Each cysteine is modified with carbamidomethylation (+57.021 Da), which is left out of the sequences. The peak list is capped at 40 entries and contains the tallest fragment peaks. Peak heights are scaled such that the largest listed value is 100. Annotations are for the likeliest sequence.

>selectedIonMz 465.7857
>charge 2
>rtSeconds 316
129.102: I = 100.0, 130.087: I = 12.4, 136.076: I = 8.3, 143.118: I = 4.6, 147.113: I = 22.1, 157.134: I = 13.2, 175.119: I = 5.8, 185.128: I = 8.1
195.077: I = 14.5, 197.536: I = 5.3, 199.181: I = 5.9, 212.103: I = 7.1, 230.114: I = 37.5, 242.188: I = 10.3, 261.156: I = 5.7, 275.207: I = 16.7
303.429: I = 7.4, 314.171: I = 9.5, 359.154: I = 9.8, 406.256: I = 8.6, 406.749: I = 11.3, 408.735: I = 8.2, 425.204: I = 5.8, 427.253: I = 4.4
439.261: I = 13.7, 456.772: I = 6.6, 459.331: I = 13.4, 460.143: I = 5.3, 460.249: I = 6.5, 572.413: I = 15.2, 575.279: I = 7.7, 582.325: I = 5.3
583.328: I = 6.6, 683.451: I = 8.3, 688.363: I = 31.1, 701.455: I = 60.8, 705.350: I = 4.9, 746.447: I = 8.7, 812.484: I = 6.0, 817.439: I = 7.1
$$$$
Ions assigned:
ion	m/z
y1	147.113
y2	275.207
y4	459.331
y5	572.413
y6	701.455
b2	230.114
b3	359.154
y1-H2O	129.102
y1-NH3	130.087
y6-H2O	683.451
y7-NH3	812.484
y7-H2O²⁺	406.256
y7-NH3²⁺	406.749
b2-H2O	212.103
IA-CO internal	157.134
IA internal	185.128
IK internal	242.188
EIA internal	314.171
EIAI internal	427.253
Likeliest peptide: TQEIAIKK - 0.99
Molecular formula: C41H75N11O13; Monoisotopic mass: 929.5546 Da; Matched intensity: 68%; Bonds covered: 5 of 7; Measured neutral mass: 929.557 Da; Stretches of unproven order: T1-Q2, A5-I6

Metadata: Protease used: trypsin. Fragmentation was carried out by HCD.